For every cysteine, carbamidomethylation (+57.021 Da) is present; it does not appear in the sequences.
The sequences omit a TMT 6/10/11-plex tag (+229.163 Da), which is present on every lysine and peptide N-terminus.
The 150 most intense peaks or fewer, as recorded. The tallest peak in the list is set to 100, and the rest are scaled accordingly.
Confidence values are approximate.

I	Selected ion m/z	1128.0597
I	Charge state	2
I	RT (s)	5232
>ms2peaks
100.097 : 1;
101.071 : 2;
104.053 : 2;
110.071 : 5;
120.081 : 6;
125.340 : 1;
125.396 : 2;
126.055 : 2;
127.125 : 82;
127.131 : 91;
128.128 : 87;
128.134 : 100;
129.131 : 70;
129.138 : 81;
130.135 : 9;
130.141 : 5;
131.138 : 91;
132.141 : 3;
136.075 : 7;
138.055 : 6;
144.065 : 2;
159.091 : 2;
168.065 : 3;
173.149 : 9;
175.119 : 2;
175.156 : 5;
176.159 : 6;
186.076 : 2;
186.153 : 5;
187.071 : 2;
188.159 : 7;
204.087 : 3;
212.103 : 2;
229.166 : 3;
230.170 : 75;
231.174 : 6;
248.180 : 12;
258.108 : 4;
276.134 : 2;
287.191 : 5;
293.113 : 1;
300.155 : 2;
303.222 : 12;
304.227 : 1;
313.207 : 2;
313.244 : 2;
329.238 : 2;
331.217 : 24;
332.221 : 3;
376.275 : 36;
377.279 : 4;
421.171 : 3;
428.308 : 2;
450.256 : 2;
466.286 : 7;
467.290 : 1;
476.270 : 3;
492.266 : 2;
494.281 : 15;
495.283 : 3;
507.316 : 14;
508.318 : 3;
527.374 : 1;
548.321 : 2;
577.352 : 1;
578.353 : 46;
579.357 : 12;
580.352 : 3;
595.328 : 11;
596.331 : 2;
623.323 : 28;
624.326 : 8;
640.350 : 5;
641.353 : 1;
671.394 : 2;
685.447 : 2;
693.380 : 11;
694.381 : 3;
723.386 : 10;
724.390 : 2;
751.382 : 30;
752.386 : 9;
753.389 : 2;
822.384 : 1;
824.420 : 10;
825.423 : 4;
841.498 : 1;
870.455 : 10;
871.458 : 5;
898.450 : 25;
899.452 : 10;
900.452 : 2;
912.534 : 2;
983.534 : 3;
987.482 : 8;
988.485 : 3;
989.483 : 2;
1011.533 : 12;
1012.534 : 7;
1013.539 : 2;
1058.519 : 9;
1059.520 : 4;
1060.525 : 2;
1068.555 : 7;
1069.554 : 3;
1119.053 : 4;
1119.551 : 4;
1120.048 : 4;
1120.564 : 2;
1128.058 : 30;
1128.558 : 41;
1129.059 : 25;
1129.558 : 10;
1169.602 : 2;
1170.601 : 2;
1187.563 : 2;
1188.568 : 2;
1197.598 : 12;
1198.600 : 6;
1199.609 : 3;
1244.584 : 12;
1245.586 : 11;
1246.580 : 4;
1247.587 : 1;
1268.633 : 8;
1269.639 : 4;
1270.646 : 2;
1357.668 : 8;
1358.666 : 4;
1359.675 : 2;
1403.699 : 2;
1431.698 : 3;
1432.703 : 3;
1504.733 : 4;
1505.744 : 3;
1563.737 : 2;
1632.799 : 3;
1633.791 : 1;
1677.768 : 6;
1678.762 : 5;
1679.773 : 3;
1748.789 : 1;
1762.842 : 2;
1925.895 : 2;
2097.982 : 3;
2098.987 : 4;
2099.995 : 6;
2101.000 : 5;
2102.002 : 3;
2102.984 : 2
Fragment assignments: 101.071 = imm. Q | 104.053 = imm. M | 120.081 = imm. F | 127.125 = tag reporter | 127.131 = tag reporter | 128.128 = tag reporter | 128.134 = tag reporter | 129.131 = tag reporter | 129.138 = tag reporter | 130.135 = tag reporter | 130.141 = tag reporter | 131.138 = tag reporter | 132.141 = tag reporter isotope | 136.075 = imm. Y | 187.071 = int. GE | 230.170 = tag ion | 231.174 = tag ion isotope | 258.108 = int. EQ | 276.134 = int. QF | 293.113 = int. YE | 300.155 = int. LGE | 303.222 = a1 | 304.227 = a1 isotope | 331.217 = b1 | 332.221 = b1 isotope | 376.275 = y1 | 377.279 = y1 isotope | 421.171 = int. YEQ | 466.286 = a2 | 467.290 = a2 isotope | 476.270 = b2-H2O | 494.281 = b2 | 495.283 = b2 isotope | 507.316 = y2 | 508.318 = y2 isotope | 578.353 = y3 | 579.357 = y3 isotope | 595.328 = a3 | 596.331 = a3 isotope | 623.323 = b3 | 624.326 = b3 isotope | 693.380 = y4 | 694.381 = y4 isotope | 723.386 = a4 | 724.390 = a4 isotope | 751.382 = b4 | 752.386 = b4 isotope | 753.389 = b4 2nd isotope | 824.420 = y5 | 825.423 = y5 isotope | 870.455 = a5 | 871.458 = a5 isotope | 898.450 = b5 | 899.452 = b5 isotope | 900.452 = b5 2nd isotope | 983.534 = a6 | 987.482 = y6 | 988.485 = y6 isotope | 989.483 = y6 2nd isotope | 1011.533 = b6 | 1012.534 = b6 isotope | 1013.539 = b6 2nd isotope | 1058.519 = y7 | 1059.520 = y7 isotope | 1060.525 = y7 2nd isotope | 1068.555 = b7 | 1069.554 = b7 isotope | 1119.053 = p-H2O++ | 1119.551 = p-H2O++ isotope | 1120.048 = p-H2O++ 2nd isotope | 1128.058 = p++ | 1128.558 = p++ isotope | 1129.059 = p++ 2nd isotope | 1129.558 = p++ 3rd isotope | 1169.602 = a8 | 1170.601 = a8 isotope | 1187.563 = y8 | 1188.568 = y8 isotope | 1197.598 = b8 | 1198.600 = b8 isotope | 1199.609 = b8 2nd isotope | 1244.584 = y9 | 1245.586 = y9 isotope | 1246.580 = y9 2nd isotope | 1247.587 = y9 3rd isotope | 1268.633 = b9 | 1269.639 = b9 isotope | 1270.646 = b9 2nd isotope | 1357.668 = y10 | 1358.666 = y10 isotope | 1359.675 = y10 2nd isotope | 1403.699 = a10 | 1431.698 = b10 | 1432.703 = b10 isotope | 1504.733 = y11 | 1505.744 = y11 isotope | 1632.799 = y12 | 1633.791 = y12 isotope | 1677.768 = b12 | 1678.762 = b12 isotope | 1679.773 = b12 2nd isotope | 1748.789 = b13
Best match: TYEQFLGEAYMDAMK
Confidence in the match: 99%
Modifications: only the fixed ones
Calculated monoisotopic mass: 2254.1056 Da
Matched intensity: 90%
Bonds covered: 14 of 14
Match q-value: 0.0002
Measured neutral mass: 2254.105 Da

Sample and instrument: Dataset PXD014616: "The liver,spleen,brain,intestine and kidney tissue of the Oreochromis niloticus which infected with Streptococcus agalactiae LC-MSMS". Sampled organism(s): Oreochromis niloticus niloticus. Nile tilapia were infected with a virulent Streptococcus agalactiae strain (HN016) or its attenuated passage-derived strain (YM001), alongside uninfected controls, to study how the pathogen causes acute meningitis. Host tissues were analysed by TMT-labelled quantitative proteomics with high-pH peptide fractionation. The sample: fraction: 10. The proteins were cleaved with trypsin. Acquisition details: instrument Q Exactive, fragmentation HCD.